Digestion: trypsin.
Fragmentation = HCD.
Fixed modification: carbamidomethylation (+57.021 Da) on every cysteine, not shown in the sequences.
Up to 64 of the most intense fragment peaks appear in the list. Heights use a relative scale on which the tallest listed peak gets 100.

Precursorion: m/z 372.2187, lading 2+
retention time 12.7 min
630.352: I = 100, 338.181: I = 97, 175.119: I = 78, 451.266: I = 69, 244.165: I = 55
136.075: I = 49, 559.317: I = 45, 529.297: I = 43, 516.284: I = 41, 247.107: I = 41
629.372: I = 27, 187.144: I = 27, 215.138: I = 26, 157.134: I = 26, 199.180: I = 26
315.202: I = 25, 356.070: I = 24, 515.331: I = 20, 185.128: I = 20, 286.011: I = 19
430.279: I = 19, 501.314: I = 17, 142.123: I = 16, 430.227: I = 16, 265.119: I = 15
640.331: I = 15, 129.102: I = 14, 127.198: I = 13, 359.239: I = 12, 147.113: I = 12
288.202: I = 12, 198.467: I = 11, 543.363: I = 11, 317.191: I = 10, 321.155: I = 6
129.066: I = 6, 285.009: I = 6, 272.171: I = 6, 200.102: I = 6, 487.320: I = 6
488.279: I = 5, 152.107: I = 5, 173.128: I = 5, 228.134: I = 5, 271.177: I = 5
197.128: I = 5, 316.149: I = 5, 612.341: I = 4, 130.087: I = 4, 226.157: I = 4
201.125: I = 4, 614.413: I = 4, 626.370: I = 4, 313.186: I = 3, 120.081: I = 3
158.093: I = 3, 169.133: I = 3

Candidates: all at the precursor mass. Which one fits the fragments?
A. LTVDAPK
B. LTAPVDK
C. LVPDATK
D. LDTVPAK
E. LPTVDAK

A, which is LTVDAPK.

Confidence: high, 99%
Explained peaks:
147.113	y1
244.165	y2
315.202	y3
430.227	y4
529.297	y5
630.352	y6
215.138	b2
129.102	y1-H2O
130.087	y1-NH3
226.157	y2-H2O
612.341	y6-H2O
197.128	b2-H2O
187.144	a2
316.149	int(TVD)